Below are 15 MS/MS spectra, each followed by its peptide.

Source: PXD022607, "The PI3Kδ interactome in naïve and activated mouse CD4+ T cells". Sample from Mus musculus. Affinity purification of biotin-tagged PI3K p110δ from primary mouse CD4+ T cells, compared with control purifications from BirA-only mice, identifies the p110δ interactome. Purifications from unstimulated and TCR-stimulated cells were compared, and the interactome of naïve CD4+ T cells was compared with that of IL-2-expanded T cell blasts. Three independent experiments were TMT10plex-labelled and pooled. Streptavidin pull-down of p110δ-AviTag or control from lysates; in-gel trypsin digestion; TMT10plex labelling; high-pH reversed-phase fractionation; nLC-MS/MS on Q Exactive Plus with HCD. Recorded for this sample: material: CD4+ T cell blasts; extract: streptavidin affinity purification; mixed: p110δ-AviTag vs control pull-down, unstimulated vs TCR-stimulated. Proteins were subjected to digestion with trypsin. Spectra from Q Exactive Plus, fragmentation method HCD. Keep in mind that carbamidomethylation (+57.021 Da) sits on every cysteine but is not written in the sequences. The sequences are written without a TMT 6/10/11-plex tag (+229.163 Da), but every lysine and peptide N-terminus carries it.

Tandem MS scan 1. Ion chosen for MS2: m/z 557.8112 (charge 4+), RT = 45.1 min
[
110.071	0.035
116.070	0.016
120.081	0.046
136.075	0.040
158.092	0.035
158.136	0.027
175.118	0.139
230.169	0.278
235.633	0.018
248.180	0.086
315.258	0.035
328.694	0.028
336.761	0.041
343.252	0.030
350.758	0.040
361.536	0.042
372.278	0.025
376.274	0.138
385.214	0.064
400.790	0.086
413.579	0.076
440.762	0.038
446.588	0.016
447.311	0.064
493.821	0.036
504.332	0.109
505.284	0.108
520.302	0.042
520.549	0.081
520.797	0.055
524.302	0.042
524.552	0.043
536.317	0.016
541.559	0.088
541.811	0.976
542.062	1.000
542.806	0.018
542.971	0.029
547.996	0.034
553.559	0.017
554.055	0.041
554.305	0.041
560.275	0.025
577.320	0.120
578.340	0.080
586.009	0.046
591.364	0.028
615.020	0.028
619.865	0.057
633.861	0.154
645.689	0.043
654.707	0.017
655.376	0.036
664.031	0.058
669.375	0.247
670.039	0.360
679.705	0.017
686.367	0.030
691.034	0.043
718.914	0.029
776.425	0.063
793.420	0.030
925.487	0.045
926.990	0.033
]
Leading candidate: LKQM(ox)EDEKNSFR
Confidence: 90%
Lower-ranked matches: none found
Modified residues: oxidation on M4
Precursor error: -3.7 ppm
Explained intensity: 47%
Protein match: Myosin-9 (Myh9, Q8VDD5)
Location: 1331-1342
Ions assigned:
mz,ion
542.062,prec-CH4SO++++ 13C
541.811,prec-CH4SO++++
230.169,tag ion
175.118,y1
505.284,y6++
120.081,Imm-F
350.758,b2++
440.762,y5++
158.092,y1-NH3
315.258,a1
343.252,b1
553.559,prec-NH3++++

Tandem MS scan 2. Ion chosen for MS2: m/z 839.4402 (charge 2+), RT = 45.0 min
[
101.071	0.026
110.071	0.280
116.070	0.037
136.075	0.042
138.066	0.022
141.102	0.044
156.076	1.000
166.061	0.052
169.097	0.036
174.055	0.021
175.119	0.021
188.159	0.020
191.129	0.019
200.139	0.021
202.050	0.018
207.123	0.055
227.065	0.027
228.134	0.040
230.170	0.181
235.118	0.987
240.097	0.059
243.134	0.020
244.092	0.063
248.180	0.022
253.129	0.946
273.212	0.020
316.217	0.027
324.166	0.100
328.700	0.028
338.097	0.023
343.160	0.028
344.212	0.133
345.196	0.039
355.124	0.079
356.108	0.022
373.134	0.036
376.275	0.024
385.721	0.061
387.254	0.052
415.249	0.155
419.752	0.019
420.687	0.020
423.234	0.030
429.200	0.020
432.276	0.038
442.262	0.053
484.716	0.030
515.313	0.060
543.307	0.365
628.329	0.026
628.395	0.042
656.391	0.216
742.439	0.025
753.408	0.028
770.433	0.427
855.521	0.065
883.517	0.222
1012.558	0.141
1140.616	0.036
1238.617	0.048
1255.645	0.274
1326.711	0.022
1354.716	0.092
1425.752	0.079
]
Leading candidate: NAQLNIEQDVAPH
Confidence: 99%
Lower-ranked matches: none found
Modified residues: only the fixed ones
Precursor error: -1.6 ppm
Explained intensity: 89%
Protein match: Nicotinamide phosphoribosyltransferase (Nampt, Q99KQ4)
Location: 479-491
Ions assigned:
mz,ion
156.076,y1
235.118,y2-H2O
253.129,y2
770.433,b5
543.307,b3
110.071,Imm-H
1255.645,b9
883.517,b6
656.391,b4
230.170,tag ion
415.249,b2
1012.558,b7
344.212,b1
324.166,y3
1354.716,b10
1425.752,b11
355.124,internal-EQD-H2O
855.521,a6
244.092,internal-QD
515.313,a3
387.254,a2
1238.617,b9-NH3
141.102,internal-AP-CO
628.395,a4
228.134,internal-LN
169.097,internal-AP
373.134,internal-EQD
1140.616,b8
423.234,y4
753.408,b5-NH3
343.160,internal-QDV
316.217,a1
101.071,Imm-Q
742.439,a5
138.066,y1-H2O
1326.711,a10
200.139,internal-LN-CO
243.134,internal-IE

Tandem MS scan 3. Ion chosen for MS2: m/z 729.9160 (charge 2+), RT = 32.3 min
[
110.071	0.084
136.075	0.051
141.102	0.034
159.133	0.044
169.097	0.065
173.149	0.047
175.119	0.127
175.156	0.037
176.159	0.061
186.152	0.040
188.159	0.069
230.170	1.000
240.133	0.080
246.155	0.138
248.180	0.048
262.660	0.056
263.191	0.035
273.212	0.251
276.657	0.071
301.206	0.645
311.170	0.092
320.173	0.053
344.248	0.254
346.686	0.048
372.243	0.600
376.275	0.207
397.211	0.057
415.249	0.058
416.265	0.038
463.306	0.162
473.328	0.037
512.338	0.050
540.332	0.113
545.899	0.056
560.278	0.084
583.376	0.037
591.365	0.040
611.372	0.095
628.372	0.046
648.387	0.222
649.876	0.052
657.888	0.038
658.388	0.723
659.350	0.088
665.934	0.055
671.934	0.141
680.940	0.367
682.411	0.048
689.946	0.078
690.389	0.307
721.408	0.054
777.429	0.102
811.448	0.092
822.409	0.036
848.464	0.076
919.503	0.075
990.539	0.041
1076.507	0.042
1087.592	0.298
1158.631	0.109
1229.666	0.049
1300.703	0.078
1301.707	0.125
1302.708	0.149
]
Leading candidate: AAPAAAEGQSK
Confidence: 99%
Lower-ranked matches: none found
Modified residues: only the fixed ones
Precursor error: -4.8 ppm
Explained intensity: 57%
Protein match: Cyclin-dependent kinase 10 (Cdk10, Q3UMM4)
Location: 346-356
Ions assigned:
mz,ion
230.170,tag ion
301.206,b1
372.243,b2
1087.592,y9
344.248,a2
273.212,a1
648.387,y4
376.275,y1
463.306,y2
540.332,b4
1158.631,y10
777.429,y5
611.372,b5
311.170,internal-APAA
811.448,b7
240.133,internal-APA
848.464,y6
919.503,y7
169.097,internal-AP
721.408,prec-NH3++
512.338,a4
682.411,b6
990.539,y8
591.365,y3
583.376,a5
141.102,internal-AP-CO

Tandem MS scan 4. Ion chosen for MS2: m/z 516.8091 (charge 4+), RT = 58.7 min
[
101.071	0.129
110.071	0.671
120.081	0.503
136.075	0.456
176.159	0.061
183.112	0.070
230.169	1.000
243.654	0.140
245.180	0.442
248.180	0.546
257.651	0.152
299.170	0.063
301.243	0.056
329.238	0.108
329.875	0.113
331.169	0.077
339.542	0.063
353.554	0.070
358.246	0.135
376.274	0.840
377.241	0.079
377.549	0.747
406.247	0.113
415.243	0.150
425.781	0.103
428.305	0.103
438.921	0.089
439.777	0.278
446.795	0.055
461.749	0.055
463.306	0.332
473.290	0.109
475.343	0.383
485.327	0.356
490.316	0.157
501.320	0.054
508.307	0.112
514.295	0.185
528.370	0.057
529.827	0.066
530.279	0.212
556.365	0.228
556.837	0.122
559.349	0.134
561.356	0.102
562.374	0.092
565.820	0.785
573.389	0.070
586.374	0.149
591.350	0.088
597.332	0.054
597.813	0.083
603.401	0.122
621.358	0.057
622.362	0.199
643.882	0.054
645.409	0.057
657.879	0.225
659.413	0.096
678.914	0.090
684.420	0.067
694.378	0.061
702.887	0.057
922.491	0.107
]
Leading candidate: QKYHDLAFQVK
Confidence: 99%
Lower-ranked matches: none found
Modified residues: only the fixed ones
Precursor error: -3.1 ppm
Explained intensity: 55%
Protein match: Protein capicua homolog (Cic, Q924A2)
Location: 1154-1164
Ions assigned:
mz,ion
230.169,tag ion
376.274,y1
565.820,b5++
377.549,b5+++
110.071,Imm-H
120.081,Imm-F
136.075,Imm-Y
475.343,y2
439.777,b3++
657.879,b7++
622.362,b6++
415.243,b6+++
586.374,y3-NH3
358.246,b2++
101.071,Imm-Q
603.401,y3
508.307,b4++
438.921,b7+++

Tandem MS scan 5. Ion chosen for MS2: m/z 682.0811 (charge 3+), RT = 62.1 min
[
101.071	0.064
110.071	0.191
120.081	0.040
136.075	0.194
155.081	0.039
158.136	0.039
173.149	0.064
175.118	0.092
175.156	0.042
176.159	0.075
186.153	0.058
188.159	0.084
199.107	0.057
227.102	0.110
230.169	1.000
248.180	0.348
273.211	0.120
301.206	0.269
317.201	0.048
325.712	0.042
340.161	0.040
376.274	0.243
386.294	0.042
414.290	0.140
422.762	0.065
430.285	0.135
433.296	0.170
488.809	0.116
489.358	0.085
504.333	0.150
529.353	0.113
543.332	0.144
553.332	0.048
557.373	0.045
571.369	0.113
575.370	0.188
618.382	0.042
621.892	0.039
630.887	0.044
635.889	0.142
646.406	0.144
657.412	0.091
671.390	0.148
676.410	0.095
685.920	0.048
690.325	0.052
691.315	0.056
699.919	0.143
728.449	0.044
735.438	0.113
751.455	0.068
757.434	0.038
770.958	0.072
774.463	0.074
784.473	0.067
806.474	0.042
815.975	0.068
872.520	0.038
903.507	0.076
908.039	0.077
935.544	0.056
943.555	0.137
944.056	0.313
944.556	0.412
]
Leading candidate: AIEQLKEQAAAGK
Confidence: 99%
Lower-ranked matches: none found
Modified residues: only the fixed ones
Precursor error: -4.0 ppm
Explained intensity: 54%
Protein match: Eukaryotic translation initiation factor 2A (Eif2a, Q8BJW6)
Location: 542-554
Ions assigned:
mz,ion
230.169,tag ion
301.206,b1
376.274,y1
575.370,y4
433.296,y2
504.333,y3
671.390,b4
543.332,b3
646.406,y5
699.919,b8++
635.889,b7++
414.290,b2
273.211,a1
571.369,b6++
735.438,b9++
676.410,prec-NH3+++
903.507,y7
774.463,y6
770.958,b10++
815.975,y11++
751.455,y10++
784.473,b5
101.071,Imm-Q
728.449,internal-EQLK
630.887,y8++
386.294,a2
806.474,b11++
872.520,y12++
757.434,y6-NH3

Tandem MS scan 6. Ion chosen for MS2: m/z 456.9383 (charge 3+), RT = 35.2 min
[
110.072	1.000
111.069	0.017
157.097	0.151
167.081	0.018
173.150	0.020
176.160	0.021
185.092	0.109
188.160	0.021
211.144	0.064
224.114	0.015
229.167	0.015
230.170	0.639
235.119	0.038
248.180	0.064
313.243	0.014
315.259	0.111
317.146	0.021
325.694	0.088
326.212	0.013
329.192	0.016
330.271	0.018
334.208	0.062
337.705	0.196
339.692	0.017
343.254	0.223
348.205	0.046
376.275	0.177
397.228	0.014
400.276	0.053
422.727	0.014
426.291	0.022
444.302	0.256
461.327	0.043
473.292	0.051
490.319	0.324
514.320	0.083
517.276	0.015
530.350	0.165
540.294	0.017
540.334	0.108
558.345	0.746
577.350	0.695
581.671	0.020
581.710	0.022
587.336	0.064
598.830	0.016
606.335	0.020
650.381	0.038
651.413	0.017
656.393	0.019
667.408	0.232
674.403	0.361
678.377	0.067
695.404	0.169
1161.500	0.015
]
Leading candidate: ITNHPSNK
Confidence: 99%
Lower-ranked matches: none found
Modified residues: only the fixed ones
Precursor error: +0.3 ppm
Explained intensity: 87%
Protein match: Methyl-CpG-binding domain protein 3 (Mbd3, Q9Z2D8)
Location: 115-122
Ions assigned:
mz,ion
110.072,Imm-H
558.345,b3
577.350,y3
230.170,tag ion
674.403,y4
490.319,y2
444.302,b2
667.408,a4
343.254,b1
337.705,y4++
376.275,y1
695.404,b4
530.350,a3
157.097,internal-PS-CO
315.259,a1
185.092,internal-PS
540.334,b3-H2O
678.377,b4-NH3
473.292,y2-NH3
348.205,b4++
235.119,internal-HP
426.291,b2-H2O
656.393,y4-H2O
167.081,internal-PS-H2O
339.692,b4-NH3++
329.192,y4-NH3++
397.228,y5-H2O++

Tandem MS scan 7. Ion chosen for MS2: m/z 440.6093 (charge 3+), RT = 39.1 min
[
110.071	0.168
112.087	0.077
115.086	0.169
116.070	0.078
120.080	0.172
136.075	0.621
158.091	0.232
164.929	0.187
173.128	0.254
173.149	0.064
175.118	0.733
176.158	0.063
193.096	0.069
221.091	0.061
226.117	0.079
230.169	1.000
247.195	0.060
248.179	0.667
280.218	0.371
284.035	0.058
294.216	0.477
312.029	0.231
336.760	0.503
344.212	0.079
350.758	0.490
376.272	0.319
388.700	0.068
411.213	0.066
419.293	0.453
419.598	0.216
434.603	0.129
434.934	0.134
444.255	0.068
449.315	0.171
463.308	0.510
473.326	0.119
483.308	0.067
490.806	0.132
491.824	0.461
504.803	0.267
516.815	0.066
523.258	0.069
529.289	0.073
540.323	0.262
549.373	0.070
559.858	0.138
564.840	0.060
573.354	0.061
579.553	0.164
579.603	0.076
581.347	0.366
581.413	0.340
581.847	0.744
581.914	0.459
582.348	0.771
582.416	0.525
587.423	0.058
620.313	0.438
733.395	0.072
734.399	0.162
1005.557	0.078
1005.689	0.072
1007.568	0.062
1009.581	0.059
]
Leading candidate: KLPQGYR
Confidence: 99%
Lower-ranked matches: none found
Modified residues: only the fixed ones
Precursor error: -5.0 ppm
Explained intensity: 37%
Ions assigned:
mz,ion
230.169,tag ion
175.118,y1
136.075,Imm-Y
463.308,b4++
350.758,b2++
294.216,b1++
491.824,b5++
620.313,y5
158.091,y1-NH3
434.934,prec-NH3+++
434.603,prec-H2O+++
112.087,Imm-R-NH3
733.395,y6
523.258,y4
483.308,b5-NH3++
573.354,b6++
564.840,b6-NH3++
587.423,b1

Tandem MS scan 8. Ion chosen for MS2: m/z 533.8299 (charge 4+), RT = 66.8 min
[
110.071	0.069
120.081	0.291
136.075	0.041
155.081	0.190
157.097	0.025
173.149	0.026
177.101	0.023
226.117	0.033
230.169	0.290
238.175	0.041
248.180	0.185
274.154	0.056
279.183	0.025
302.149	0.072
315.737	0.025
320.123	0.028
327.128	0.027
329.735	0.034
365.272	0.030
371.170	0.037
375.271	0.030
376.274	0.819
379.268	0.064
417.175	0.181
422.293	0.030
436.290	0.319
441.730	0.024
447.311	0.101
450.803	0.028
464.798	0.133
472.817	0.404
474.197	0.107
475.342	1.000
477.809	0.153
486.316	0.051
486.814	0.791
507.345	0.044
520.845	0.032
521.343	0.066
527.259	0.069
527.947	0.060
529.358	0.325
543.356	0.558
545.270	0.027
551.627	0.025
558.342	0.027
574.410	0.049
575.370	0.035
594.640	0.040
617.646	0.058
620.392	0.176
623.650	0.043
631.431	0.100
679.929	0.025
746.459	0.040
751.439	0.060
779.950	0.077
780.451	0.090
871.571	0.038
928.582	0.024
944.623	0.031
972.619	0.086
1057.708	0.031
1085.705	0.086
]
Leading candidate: AKVNTIPGFDGVVK
Confidence: 99%
Lower-ranked matches: none found
Modified residues: only the fixed ones
Precursor error: -3.2 ppm
Explained intensity: 72%
Protein match: Propionyl-CoA carboxylase alpha chain, mitochondrial (Pcca, Q91ZA3)
Location: 183-196
Ions assigned:
mz,ion
475.342,y2
376.274,y1
486.814,b5++
543.356,b6++
436.290,b4++
120.081,Imm-F
230.169,tag ion
155.081,internal-PG
417.175,internal-PGFD
620.392,b8++
477.809,b5-H2O++
474.197,internal-PGFDG
631.431,y4
780.451,b11++ 13C
972.619,b5
1085.705,b6
779.950,b11++
302.149,internal-PGF
379.268,b3++
751.439,b10++
574.410,y3
238.175,y2++
746.459,y5
871.571,b4
329.735,b2++
944.623,a5
1057.708,a6
320.123,internal-GFD
157.097,internal-GV

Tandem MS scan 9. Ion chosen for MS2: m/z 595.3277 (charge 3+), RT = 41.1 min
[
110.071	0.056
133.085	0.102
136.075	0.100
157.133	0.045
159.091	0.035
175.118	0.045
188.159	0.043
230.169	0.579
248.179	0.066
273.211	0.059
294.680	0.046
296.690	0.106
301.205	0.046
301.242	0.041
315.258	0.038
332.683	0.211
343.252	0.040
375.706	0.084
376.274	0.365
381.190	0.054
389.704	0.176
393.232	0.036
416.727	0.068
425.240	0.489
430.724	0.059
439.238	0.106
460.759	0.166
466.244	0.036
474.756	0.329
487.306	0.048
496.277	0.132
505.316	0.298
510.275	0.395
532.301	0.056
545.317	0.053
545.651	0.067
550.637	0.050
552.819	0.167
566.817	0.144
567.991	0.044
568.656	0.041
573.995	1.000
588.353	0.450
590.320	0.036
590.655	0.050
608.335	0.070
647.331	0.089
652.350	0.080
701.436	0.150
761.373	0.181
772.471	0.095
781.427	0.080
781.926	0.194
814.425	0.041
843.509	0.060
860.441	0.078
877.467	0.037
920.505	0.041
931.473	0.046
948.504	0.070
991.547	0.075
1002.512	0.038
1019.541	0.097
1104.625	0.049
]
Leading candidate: YRDNVAALM(ox)EK
Confidence: 99%
Lower-ranked matches: none found
Modified residues: oxidation on M9
Precursor error: -5.1 ppm
Explained intensity: 68%
Protein match: Serine/threonine-protein kinase VRK1 (Vrk1, Q80X41)
Location: 278-288
Ions assigned:
mz,ion
573.995,prec-CH4SO+++
230.169,tag ion
588.353,y3-CH4SO
510.275,b7++
376.274,y1
474.756,b6++
505.316,y2
332.683,b3++
761.373,b4-NH3
389.704,b4++
701.436,y4-CH4SO
566.817,b8++
439.238,b5++
136.075,Imm-Y
1019.541,b7
772.471,y5-CH4SO
647.331,b3-NH3
652.350,y3
860.441,b5-NH3
991.547,a7
948.504,b6
843.509,y6-CH4SO
430.724,b5-NH3++
532.301,b2-NH3
381.190,b4-NH3++
487.306,y2-H2O
931.473,b6-NH3
920.505,a6
1002.512,b7-NH3
877.467,b5
466.244,b6-NH3++
393.232,b1

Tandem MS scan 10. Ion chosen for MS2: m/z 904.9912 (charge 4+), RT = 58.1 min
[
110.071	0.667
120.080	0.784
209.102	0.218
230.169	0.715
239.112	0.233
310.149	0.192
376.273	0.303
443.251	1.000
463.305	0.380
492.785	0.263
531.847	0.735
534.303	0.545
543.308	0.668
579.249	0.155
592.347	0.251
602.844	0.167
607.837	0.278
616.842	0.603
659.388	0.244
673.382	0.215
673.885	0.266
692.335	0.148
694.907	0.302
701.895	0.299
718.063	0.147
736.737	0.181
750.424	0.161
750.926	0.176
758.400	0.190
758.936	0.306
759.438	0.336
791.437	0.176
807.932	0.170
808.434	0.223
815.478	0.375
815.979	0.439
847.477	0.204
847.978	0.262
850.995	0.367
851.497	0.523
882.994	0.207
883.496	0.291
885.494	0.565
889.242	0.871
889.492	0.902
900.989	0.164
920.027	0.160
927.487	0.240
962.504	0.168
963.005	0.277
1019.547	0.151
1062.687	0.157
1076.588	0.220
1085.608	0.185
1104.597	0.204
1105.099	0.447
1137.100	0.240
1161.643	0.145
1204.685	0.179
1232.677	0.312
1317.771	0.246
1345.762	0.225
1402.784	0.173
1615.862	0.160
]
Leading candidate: RLAAEDVTFIGPDTHAIQAM(ox)GDKIESK
Confidence: 99%
Lower-ranked matches: none found
Modified residues: oxidation on M20
Precursor error: -5.0 ppm
Explained intensity: 70%
Protein match: Propionyl-CoA carboxylase alpha chain, mitochondrial (Pcca, Q91ZA3)
Location: 151-177
Ions assigned:
mz,ion
443.251,b6++
120.080,Imm-F
531.847,y5++
230.169,tag ion
543.308,b8++
110.071,Imm-H
616.842,b9++
885.494,b6
534.303,b8-H2O++
851.497,y12-CH4SO++ 13C
815.979,y11-CH4SO++ 13C
463.305,y2
815.478,y11-CH4SO++
850.995,y12-CH4SO++
1232.677,b9
376.273,y1
701.895,b11++
883.496,y12++ 13C
607.837,b9-H2O++
963.005,b16++ 13C
673.885,b10++ 13C
492.785,b7++
847.978,y11++ 13C
592.347,y3
1317.771,a10
239.112,internal-TH
1345.762,b10
808.434,b13++ 13C
209.102,internal-HA
673.382,b10++
882.994,y12++
847.477,y11++
310.149,internal-THA
1085.608,b8
1204.685,a9
750.926,b12++ 13C
1402.784,b11
807.932,b13++
962.504,b16++
750.424,b12++
1062.687,y5

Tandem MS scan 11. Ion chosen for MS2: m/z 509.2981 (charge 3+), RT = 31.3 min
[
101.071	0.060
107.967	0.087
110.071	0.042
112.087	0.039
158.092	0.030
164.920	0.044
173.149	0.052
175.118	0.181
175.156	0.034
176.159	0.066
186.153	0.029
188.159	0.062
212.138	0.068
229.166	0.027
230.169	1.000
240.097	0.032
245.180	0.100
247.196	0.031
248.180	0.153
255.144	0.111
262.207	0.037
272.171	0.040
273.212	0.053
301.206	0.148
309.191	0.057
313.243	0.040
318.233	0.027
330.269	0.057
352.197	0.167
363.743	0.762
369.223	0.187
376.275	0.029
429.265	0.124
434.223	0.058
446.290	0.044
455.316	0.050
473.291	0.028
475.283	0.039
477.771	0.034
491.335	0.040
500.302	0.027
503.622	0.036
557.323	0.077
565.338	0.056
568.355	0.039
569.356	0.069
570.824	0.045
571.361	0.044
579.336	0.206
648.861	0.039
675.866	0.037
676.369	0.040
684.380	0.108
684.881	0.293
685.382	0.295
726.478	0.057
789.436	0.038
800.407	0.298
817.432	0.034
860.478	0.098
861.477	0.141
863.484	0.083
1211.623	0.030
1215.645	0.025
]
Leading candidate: AQQQDKPPR
Confidence: 99%
Lower-ranked matches: none found
Modified residues: only the fixed ones
Precursor error: -3.5 ppm
Explained intensity: 62%
Protein match: Protein PRRC2A (Prrc2a, Q7TSC1)
Location: 1243-1251
Ions assigned:
mz,ion
230.169,tag ion
363.743,y4++
800.407,b5
685.382,b4
579.336,b6++
369.223,y3
175.118,y1
352.197,y3-NH3
301.206,b1
429.265,b2
255.144,y2-NH3
557.323,b3
101.071,Imm-Q
726.478,y4
273.212,a1
455.316,internal-KP
570.824,b6-NH3++
272.171,y2
112.087,Imm-R-NH3
503.622,prec-NH3+++
158.092,y1-NH3
473.291,internal-DK

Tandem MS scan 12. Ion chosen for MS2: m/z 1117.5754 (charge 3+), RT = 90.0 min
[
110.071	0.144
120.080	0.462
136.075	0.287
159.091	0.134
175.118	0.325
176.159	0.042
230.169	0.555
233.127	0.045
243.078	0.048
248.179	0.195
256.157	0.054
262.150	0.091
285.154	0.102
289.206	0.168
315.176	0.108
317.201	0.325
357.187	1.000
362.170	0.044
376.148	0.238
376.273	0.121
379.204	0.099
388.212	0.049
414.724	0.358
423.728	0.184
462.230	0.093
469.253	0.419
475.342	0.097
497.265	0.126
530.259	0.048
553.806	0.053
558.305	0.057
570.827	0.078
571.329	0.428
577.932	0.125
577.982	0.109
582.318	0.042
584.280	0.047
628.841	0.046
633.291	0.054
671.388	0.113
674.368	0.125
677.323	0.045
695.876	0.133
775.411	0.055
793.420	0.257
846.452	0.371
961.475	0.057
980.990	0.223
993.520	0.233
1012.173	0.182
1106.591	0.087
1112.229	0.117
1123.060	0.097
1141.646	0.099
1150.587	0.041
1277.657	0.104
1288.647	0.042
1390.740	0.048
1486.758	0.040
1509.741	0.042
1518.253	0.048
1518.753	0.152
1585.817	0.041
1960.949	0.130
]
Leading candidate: SPPYTAFLGNLPYDVTEDSIKDFFR
Confidence: 99%
Lower-ranked matches: none found
Modified residues: only the fixed ones
Precursor error: -6.9 ppm
Explained intensity: 57%
Protein match: Eukaryotic translation initiation factor 4B (Eif4b, Q8BGD9)
Location: 93-117
Ions assigned:
mz,ion
230.169,tag ion
120.080,Imm-F
571.329,y7++
469.253,y3
846.452,b6
317.201,b1
175.118,y1
136.075,Imm-Y
793.420,y11++
376.148,internal-PYD
993.520,b7
980.990,y14++
1012.173,y24+++
289.206,a1
1960.949,y14
674.368,b4
1277.657,b10
285.154,internal-LGN
1141.646,y7
1123.060,y17++
1106.591,b8
775.411,b5
530.259,internal-PPYTA
1390.740,b11
584.280,y4
628.841,y8++
677.323,internal-PPYTAF
362.170,internal-PYT
1288.647,y20++
1585.817,y11
1486.758,y10

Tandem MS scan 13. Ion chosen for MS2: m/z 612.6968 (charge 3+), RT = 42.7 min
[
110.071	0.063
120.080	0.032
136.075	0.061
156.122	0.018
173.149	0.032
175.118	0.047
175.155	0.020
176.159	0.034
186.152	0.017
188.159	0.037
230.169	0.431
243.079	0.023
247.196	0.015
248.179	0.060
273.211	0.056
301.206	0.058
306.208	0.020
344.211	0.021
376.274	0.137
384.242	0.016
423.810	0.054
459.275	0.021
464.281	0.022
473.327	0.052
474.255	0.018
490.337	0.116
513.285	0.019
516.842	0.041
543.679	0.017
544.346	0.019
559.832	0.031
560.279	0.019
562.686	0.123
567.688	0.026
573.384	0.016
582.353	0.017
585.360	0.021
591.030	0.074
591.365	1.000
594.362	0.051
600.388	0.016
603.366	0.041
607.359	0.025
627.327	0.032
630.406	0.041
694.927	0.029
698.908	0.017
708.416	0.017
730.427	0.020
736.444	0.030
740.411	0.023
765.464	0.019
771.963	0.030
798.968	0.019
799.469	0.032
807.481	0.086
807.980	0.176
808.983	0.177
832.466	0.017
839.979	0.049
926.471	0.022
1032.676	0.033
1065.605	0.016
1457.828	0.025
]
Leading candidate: AM(ox)ENIGELKK
Confidence: 90%
Lower-ranked matches: none found
Modified residues: oxidation on M2
Precursor error: -5.9 ppm
Explained intensity: 51%
Protein match: Probable ATP-dependent RNA helicase DDX46 (Ddx46, Q569Z5)
Location: 178-187
Ions assigned:
mz,ion
591.365,prec-CH4SO+++
230.169,tag ion
376.274,y1
301.206,b1
273.211,a1
423.810,y3++
630.406,y7++
516.842,y5++
1032.676,y5
627.327,b4-CH4SO
694.927,y8++
740.411,b5-CH4SO
926.471,b7-CH4SO
513.285,b3-CH4SO
384.242,b2-CH4SO
573.384,y6++

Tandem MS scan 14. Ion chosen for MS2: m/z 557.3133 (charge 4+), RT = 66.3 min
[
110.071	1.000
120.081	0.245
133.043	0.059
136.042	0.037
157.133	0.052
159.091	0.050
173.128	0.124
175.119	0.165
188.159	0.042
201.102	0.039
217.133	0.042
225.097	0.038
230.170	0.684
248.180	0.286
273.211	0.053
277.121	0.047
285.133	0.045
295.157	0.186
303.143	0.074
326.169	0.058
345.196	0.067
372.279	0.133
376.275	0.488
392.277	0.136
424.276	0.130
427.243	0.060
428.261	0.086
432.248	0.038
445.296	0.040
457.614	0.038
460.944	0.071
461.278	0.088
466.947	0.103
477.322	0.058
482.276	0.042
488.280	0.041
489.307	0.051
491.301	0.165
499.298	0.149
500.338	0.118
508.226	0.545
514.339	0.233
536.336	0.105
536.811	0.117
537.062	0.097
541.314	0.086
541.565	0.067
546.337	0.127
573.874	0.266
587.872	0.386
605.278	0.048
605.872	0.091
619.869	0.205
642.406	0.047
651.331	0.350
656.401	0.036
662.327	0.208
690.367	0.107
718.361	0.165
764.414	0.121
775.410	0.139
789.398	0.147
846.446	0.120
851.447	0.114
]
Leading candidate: M(ox)IKPFFHSLCDK
Confidence: 99%
Lower-ranked matches: none found
Modified residues: oxidation on M1
Precursor error: -3.1 ppm
Explained intensity: 42%
Protein match: Thioredoxin (Txn, P10639)
Location: 37-48
Ions assigned:
mz,ion
110.071,Imm-H
230.170,tag ion
376.275,y1
651.331,y3
120.081,Imm-F
619.869,b6++
491.301,y2
424.276,b3++
546.337,b5++
764.414,y4
851.447,y5
541.314,prec-CH4SO++++
541.565,prec-CH4SO++++ 13C
133.043,Imm-C(cam)
326.169,y3++
488.280,b8+++

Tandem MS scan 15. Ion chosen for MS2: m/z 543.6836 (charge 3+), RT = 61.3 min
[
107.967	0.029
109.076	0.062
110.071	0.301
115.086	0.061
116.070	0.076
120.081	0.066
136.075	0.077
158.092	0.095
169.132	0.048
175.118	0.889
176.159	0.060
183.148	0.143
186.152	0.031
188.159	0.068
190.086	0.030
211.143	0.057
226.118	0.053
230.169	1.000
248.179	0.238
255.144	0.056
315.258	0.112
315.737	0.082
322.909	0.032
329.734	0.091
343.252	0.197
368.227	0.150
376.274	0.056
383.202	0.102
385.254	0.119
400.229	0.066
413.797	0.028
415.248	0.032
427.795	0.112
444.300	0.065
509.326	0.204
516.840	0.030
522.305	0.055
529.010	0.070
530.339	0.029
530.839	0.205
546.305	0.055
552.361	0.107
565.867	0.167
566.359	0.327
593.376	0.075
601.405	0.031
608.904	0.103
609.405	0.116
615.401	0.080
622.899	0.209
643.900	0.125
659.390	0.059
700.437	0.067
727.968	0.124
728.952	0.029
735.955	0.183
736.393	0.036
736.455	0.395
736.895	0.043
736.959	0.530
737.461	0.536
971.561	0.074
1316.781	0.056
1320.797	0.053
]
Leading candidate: LTTTGKAIPIR
Confidence: 98%
Lower-ranked matches: none found
Modified residues: only the fixed ones
Precursor error: -6.2 ppm
Explained intensity: 42%
Protein match: Acetyl-CoA carboxylase 1 (Acaca, Q5SWU9)
Location: 1518-1528
Ions assigned:
mz,ion
230.169,tag ion
175.118,y1
566.359,b7++
622.899,b8++
530.839,b6++
343.252,b1
368.227,y3-NH3
643.900,y10++
727.968,b10++
385.254,y3
315.258,a1
158.092,y1-NH3
593.376,y9++
444.300,b2